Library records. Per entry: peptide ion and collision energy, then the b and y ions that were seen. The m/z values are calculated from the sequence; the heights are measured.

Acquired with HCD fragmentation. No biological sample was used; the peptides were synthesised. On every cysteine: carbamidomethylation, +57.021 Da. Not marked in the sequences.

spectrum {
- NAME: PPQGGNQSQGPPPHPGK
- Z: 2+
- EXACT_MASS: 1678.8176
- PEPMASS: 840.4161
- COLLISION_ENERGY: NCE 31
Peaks
147.113 (3%) = y1
195.113 (3%) = b2
204.134 (6%) = y2
301.187 (97%) = y3
323.171 (6%) = b3
438.246 (5%) = y4
632.352 (17%) = y6
679.316 (14%) = b7
690.326 (100%) = b14(2+)
729.404 (18%) = y7
743.363 (15%) = y15(2+)
767.363 (16%) = b16(2+)
786.426 (17%) = y8
791.890 (98%) = y16(2+)
894.406 (4%) = b9
951.428 (19%) = b10
1001.516 (7%) = y10
1048.481 (5%) = b11
1357.661 (7%) = y14
1379.645 (44%) = b14
}

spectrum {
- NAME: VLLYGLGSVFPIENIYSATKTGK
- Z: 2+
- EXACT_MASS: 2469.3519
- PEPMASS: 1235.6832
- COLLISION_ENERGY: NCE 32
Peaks
204.134 (5%) = y2
213.160 (52%) = b2
305.182 (15%) = y3
326.244 (41%) = b3
489.307 (6%) = b4
534.325 (19%) = y5
546.329 (28%) = b5
605.362 (13%) = y6
659.413 (15%) = b6
692.394 (28%) = y7
711.385 (7%) = y13(2+)
716.434 (9%) = b7
784.920 (6%) = y14(2+)
803.466 (10%) = b8
855.457 (30%) = y8
902.535 (5%) = b9
906.481 (2%) = y17(2+)
963.023 (2%) = y18(2+)
968.541 (9%) = y9
991.533 (4%) = y19(2+)
1049.603 (3%) = b10
1073.065 (4%) = y20(2+)
1082.584 (17%) = y10
1083.596 (6%) = b20(2+)
1129.607 (3%) = y21(2+)
1211.627 (15%) = y11
1324.711 (4%) = y12
1421.763 (100%) = y13
1568.832 (60%) = y14
1667.900 (13%) = y15
1754.932 (10%) = y16
1811.954 (19%) = y17
1925.038 (4%) = y18
1982.059 (6%) = y19
}

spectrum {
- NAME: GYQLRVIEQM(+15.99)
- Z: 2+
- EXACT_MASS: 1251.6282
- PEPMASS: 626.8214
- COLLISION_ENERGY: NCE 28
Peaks
166.053 (100%) = y1
221.092 (17%) = b2
294.112 (39%) = y2
349.151 (19%) = b3
359.206 (1%) = b6(2+)
415.748 (1%) = b7(2+)
423.154 (17%) = y3
462.235 (2%) = b4
480.269 (4%) = b8(2+)
516.779 (4%) = y8(2+)
536.238 (7%) = y4
544.298 (4%) = b9(2+)
618.336 (23%) = b5
635.307 (5%) = y5
717.404 (21%) = b6
791.408 (15%) = y6
830.488 (91%) = b7
904.492 (20%) = y7
959.531 (74%) = b8
1032.551 (11%) = y8
1087.589 (44%) = b9
}

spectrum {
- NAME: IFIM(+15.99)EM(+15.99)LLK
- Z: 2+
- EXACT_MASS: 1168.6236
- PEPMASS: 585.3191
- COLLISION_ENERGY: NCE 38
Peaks
147.113 (69%) = y1
260.197 (26%) = y2
261.160 (100%) = b2
373.281 (15%) = y3
455.243 (10%) = y7(2+)
520.316 (16%) = y4
649.359 (35%) = y5
796.394 (63%) = y6
909.478 (34%) = y7
1056.547 (14%) = y8
}

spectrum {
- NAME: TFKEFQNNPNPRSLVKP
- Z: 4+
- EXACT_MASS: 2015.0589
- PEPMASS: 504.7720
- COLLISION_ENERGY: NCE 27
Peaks
116.071 (38%) = y1
244.166 (8%) = y2
249.123 (10%) = b2
327.168 (2%) = b5(2+)
336.538 (18%) = y9(3+)
391.198 (6%) = b6(2+)
398.756 (5%) = y7(2+)
448.219 (4%) = b7(2+)
455.777 (7%) = y8(2+)
504.303 (100%) = y9(2+)
506.261 (5%) = b4
561.325 (17%) = y10(2+)
589.988 (32%) = y15(3+)
618.346 (25%) = y11(2+)
639.011 (15%) = y16(3+)
653.329 (6%) = b5
781.388 (6%) = b6
796.504 (4%) = y7
820.431 (3%) = y14(2+)
837.423 (3%) = b14(2+)
886.958 (3%) = b15(2+)
895.431 (7%) = b7
910.547 (2%) = y8
1009.474 (2%) = b8
}

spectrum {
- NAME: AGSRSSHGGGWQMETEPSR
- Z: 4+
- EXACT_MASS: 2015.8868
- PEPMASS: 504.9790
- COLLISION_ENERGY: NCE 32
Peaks
129.066 (8%) = b2
175.119 (19%) = y1
180.106 (8%) = y3(2+)
216.098 (8%) = b3
262.151 (5%) = y2
347.493 (3%) = b11(3+)
359.204 (65%) = y3
370.675 (3%) = b8(2+)
390.180 (5%) = b12(3+)
427.697 (14%) = b10(2+)
488.246 (21%) = y4
520.228 (22%) = y14(3+)
520.736 (36%) = b11(2+)
584.766 (100%) = b12(2+)
589.294 (72%) = y5
649.291 (5%) = y18(3+)
650.286 (21%) = b13(2+)
683.322 (13%) = b7
714.807 (5%) = b14(2+)
718.337 (29%) = y6
736.323 (6%) = y13(2+)
849.377 (13%) = y7
854.386 (9%) = b10
1040.466 (4%) = b11
}

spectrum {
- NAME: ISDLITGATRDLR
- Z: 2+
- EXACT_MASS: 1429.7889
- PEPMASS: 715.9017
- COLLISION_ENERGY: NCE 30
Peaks
175.119 (10%) = y1
201.123 (2%) = b2
288.203 (100%) = y2
316.150 (9%) = b3
403.230 (1%) = y3
429.234 (6%) = b4
501.788 (1%) = y9(2+)
542.318 (1%) = b5
558.330 (20%) = y10(2+)
615.844 (2%) = y11(2+)
643.366 (2%) = b6
659.360 (2%) = y12(2+)
731.416 (1%) = y6
771.425 (3%) = b8
788.437 (2%) = y7
872.472 (9%) = b9
889.485 (4%) = y8
1028.573 (1%) = b10
1143.600 (71%) = b11
1256.684 (3%) = b12
}

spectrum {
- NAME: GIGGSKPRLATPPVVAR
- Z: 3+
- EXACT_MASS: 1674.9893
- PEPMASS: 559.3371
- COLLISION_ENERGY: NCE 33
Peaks
171.113 (6%) = b2
175.119 (4%) = y1
228.134 (1%) = b3
246.156 (1%) = y2
271.176 (2%) = y5(2+)
285.156 (1%) = b4
319.703 (10%) = y6(2+)
345.224 (1%) = y3
370.227 (1%) = y7(2+)
372.188 (1%) = b5
377.222 (1%) = b8(2+)
444.293 (1%) = y4
469.283 (1%) = b10(2+)
500.283 (1%) = b6
519.806 (1%) = b11(2+)
540.338 (3%) = y10(2+)
541.346 (8%) = y5
568.333 (1%) = b12(2+)
588.864 (10%) = y11(2+)
616.859 (1%) = b13(2+)
638.398 (7%) = y6
652.912 (3%) = y12(2+)
666.393 (1%) = b14(2+)
696.428 (5%) = y13(2+)
715.928 (1%) = b15(2+)
724.938 (9%) = y14(2+)
739.446 (2%) = y7
753.437 (100%) = b8
753.449 (100%) = y15(2+)
809.991 (1%) = y16(2+)
810.483 (1%) = y8
923.567 (1%) = y9
937.558 (1%) = b10
1038.605 (1%) = b11
1331.779 (1%) = b14
}

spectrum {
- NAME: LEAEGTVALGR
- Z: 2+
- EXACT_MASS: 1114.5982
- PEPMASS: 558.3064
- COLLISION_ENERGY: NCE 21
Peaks
175.119 (2%) = y1
232.140 (16%) = y2
243.134 (100%) = b2
314.171 (24%) = b3
337.203 (1%) = y7(2+)
345.224 (9%) = y3
401.725 (1%) = y8(2+)
416.262 (22%) = y4
437.243 (17%) = y9(2+)
443.214 (20%) = b4
500.235 (3%) = b5
501.764 (7%) = y10(2+)
515.330 (15%) = y5
601.283 (4%) = b6
616.378 (9%) = y6
673.399 (39%) = y7
700.351 (4%) = b7
771.388 (2%) = b8
802.442 (19%) = y8
873.479 (68%) = y9
884.472 (2%) = b9
941.494 (1%) = b10
1002.521 (5%) = y10
}

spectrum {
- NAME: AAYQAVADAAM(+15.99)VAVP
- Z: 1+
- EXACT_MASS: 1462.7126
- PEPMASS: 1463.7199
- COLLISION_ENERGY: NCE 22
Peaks
790.373 (5%) = b8
861.410 (16%) = b9
932.447 (14%) = b10
1079.483 (26%) = b11
1178.551 (42%) = b12
1249.588 (60%) = b13
1348.657 (100%) = b14
}

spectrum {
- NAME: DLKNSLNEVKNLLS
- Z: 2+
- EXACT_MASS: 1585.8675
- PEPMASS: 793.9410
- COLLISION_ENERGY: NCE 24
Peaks
106.050 (1%) = y1
219.134 (4%) = y2
229.118 (2%) = b2
332.218 (1%) = y3
357.213 (4%) = b3
446.261 (2%) = y4
471.256 (6%) = b4
558.288 (3%) = b5
571.314 (3%) = b10(2+)
574.356 (11%) = y5
628.336 (10%) = b11(2+)
671.372 (14%) = b6
673.424 (5%) = y6
679.886 (16%) = y12(2+)
684.878 (48%) = b12(2+)
736.428 (21%) = y13(2+)
741.420 (100%) = b13(2+)
785.415 (53%) = b7
802.467 (3%) = y7
914.458 (6%) = b8
916.510 (5%) = y8
1013.526 (13%) = b9
1029.594 (2%) = y9
1116.626 (2%) = y10
1141.621 (5%) = b10
1230.669 (5%) = y11
}

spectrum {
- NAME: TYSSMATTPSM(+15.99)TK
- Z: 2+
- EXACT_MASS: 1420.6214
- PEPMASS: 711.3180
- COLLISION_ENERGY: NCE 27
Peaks
147.113 (3%) = y1
248.160 (5%) = y2
265.118 (54%) = b2
352.150 (15%) = b3
395.196 (4%) = y3
439.182 (5%) = b4
482.228 (4%) = y4
579.281 (84%) = y5
641.260 (3%) = b6
680.328 (41%) = y6
742.308 (2%) = b7
781.376 (74%) = y7
843.355 (2%) = b8
852.413 (93%) = y8
983.454 (32%) = y9
1070.486 (40%) = y10
1157.518 (100%) = y11
}

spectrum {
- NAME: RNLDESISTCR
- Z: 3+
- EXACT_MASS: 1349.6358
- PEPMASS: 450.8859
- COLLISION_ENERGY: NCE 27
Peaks
175.119 (6%) = y1
262.118 (4%) = y4(2+)
271.151 (2%) = b2
314.656 (1%) = b5(2+)
318.660 (2%) = y5(2+)
335.150 (5%) = y2
358.172 (2%) = b6(2+)
384.235 (5%) = b3
414.714 (1%) = b7(2+)
436.197 (16%) = y3
458.230 (2%) = b8(2+)
499.262 (20%) = b4
523.229 (100%) = y4
628.305 (25%) = b5
636.313 (11%) = y5
715.337 (53%) = b6
723.345 (4%) = y6
828.421 (5%) = b7
}